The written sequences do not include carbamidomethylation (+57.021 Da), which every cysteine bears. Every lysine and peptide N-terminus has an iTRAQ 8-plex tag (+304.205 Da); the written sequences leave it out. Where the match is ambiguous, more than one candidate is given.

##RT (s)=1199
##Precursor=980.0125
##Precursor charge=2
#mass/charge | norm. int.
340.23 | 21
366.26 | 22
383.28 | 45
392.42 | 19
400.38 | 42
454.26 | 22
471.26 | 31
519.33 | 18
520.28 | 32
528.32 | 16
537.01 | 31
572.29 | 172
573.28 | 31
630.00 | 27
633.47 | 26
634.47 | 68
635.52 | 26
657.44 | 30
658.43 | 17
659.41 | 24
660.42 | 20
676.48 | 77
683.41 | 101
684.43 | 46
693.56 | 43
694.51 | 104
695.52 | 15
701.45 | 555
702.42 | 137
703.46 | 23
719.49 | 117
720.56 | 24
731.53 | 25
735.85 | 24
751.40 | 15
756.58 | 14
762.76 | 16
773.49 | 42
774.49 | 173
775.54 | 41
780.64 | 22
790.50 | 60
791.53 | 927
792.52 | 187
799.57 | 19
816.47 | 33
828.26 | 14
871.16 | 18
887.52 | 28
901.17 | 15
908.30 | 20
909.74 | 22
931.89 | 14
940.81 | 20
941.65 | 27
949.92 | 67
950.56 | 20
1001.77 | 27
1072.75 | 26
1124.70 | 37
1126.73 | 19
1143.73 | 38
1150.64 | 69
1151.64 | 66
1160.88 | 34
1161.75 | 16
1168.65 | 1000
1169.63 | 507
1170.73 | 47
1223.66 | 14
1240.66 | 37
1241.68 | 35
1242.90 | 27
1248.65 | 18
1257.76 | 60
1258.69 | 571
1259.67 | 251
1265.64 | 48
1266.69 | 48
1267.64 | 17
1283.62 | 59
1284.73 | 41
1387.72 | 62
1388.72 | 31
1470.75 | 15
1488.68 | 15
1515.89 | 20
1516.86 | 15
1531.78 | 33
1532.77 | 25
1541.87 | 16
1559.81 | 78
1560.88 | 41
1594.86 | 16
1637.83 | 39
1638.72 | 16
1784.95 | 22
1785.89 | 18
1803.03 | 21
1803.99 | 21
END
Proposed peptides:
- SQRDPLAADETAPQR (99%)
PTMs: only the fixed ones | Elemental formula: C74[13C]7H135N26[15N]O29 | Calculated monoisotopic mass: 1958.0124 Da | Precursor mass error: -1.0 ppm | Intensity explained: 78% | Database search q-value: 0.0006 | Measured neutral mass: 1958.010 Da
Identified fragments:
400.38 y3
471.26 y4
572.29 y5
701.45 y6
816.47 y7
887.52 y8
1168.65 y11
1283.62 y12
520.28 b2
676.48 b3
791.53 b4
1072.75 b7
1143.73 b8
1258.69 b9
1387.72 b10
694.51 b10 2+
1559.81 b12
1784.95 b14
383.28 y3-NH3
454.26 y4-NH3
683.41 y6-H2O
1150.64 y11-H2O
1265.64 y12-H2O
1266.69 y12-NH3
659.41 b3-NH3
773.49 b4-H2O
774.49 b4-NH3
1240.66 b9-H2O
1470.75 b11-H2O
1531.78 a12
573.28 y5 M+1
702.42 y6 M+1
775.54 b4-NH3 M+1
792.52 b4 M+1
1169.63 y11 M+1
1259.67 b9 M+1
1267.64 y12-NH3 M+1
1284.73 y12 M+1
1388.72 b10 M+1
1560.88 b12 M+1
1785.89 b14 M+1

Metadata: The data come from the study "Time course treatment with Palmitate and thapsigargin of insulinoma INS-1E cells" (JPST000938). In terms of species, the sample is from Rattus rattus. The protease used was trypsin. The instrument in this experiment was LTQ Orbitrap Velos; ions were fragmented by CID. Fragment masses are of low resolution, good to about 0.5 m/z.